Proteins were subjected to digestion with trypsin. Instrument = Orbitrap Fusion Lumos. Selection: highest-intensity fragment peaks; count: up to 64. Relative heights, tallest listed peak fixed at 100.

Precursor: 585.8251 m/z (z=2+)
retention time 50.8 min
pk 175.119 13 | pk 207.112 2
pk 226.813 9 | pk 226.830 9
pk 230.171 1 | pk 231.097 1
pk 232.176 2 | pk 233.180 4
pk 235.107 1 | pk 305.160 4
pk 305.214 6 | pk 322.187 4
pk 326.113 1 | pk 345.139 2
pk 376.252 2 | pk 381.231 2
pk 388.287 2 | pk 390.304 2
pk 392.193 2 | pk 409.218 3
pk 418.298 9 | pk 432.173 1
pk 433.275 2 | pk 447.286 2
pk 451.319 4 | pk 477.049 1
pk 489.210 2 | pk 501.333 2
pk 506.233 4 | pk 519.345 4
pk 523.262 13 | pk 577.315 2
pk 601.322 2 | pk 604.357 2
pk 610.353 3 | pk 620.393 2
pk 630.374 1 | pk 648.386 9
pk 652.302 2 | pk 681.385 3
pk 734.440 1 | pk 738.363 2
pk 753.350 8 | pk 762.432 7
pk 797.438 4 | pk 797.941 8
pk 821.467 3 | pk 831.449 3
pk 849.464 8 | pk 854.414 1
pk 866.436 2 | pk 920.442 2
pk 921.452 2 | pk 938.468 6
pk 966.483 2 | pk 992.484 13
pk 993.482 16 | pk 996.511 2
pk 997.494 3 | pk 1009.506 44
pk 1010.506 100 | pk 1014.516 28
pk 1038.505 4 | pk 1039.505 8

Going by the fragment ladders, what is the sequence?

With a charge of 2+, the precursor at m/z 585.8251 amounts to 1169.636 Da as a neutral molecule.

The y series is read from the C-terminus and starts from water plus a proton (19.018):
y1 175.119: +156.101 = R
y2 322.187: +147.068 = F
y3 409.218: +87.031 = S
y4 523.262: +114.044 = N
y5 652.302: +129.040 = E
y6 753.350: +101.048 = T
MH+ exceeds the last y ion by 417.29, corresponding to L/I with the terminal +304.21

b series, N-terminal residue first, counted from a proton (1.007):
b1 418.298: +417.291 = L/I with the terminal +304.21
b2 519.345: +101.047 = T
b3 648.386: +129.041 = E
b4 762.432: +114.046 = N
b5 849.464: +87.032 = S
Interval from the last b ion to the full peptide (MH+ less H2O): 303.17 = a gap that fits F + R (order open)

Assigned peptide (tmtpro)-LTENSFR, theoretical mass 1169.637 Da. The masses do not tell L from I, so that choice is not read from the ladders.

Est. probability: 99%
Identified fragments:
523.262,y4
175.119,y1
418.298,b1
648.386,b3
849.464,b5
753.350,y6
762.432,b4
305.214,intact tag
305.160,y2-NH3
506.233,y4-NH3
519.345,b2
322.187,y2
831.449,b5-H2O
409.218,y3
821.467,a5
652.302,y5
577.315,parent-NH3++
390.304,a1
501.333,b2-H2O
392.193,y3-NH3
620.393,a3
345.139,int. TEN
630.374,b3-H2O
432.173,int. TENS
734.440,a4